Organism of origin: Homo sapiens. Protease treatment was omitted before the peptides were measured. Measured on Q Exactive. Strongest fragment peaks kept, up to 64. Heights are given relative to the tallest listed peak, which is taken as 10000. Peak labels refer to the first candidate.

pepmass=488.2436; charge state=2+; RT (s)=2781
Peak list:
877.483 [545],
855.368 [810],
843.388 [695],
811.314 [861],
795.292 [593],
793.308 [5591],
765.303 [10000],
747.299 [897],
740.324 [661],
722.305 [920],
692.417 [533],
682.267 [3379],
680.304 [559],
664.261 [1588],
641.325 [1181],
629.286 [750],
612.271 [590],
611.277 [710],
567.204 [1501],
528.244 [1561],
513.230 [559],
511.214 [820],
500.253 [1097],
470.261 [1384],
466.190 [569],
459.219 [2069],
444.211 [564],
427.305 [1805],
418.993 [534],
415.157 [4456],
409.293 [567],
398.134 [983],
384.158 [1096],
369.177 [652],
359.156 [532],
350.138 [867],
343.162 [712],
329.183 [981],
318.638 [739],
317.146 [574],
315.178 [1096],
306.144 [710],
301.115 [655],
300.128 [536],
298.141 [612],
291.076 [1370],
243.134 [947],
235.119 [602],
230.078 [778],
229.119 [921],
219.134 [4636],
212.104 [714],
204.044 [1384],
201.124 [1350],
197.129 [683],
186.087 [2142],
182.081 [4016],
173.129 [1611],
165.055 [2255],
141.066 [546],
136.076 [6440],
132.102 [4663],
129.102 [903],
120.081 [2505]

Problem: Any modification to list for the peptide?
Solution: No reportable modification.

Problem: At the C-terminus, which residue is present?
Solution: Leucine or isoleucine [L/I].

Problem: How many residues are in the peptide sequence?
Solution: Residue count: 9.

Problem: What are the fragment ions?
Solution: y1 = 132.102 | y2 = 219.134 | b2 = 186.087 | b3 = 300.128 | b4 = 415.157 | b5 = 528.244 | b6 = 629.286 | y2-H2O = 201.124 | y3-H2O = 329.183 | b4-NH3 = 398.134 | b5-NH3 = 511.214 | b6-H2O = 611.277 | b7-NH3 = 740.324 | AND internal = 301.115 | TQS internal = 317.146 | NDI internal = 343.162 | NDIT internal = 444.211

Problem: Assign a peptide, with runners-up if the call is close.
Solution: NANDITQSL
Estimated probability: 0.99

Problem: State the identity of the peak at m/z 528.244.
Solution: m/z 528.244 is due to b5, that is, the first 5 residues (NANDI), charge 1+.

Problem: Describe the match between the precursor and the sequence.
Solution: Since the calculated m/z is 488.2407, the error works out to +5.9 ppm.

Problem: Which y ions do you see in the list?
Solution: y1 and y2.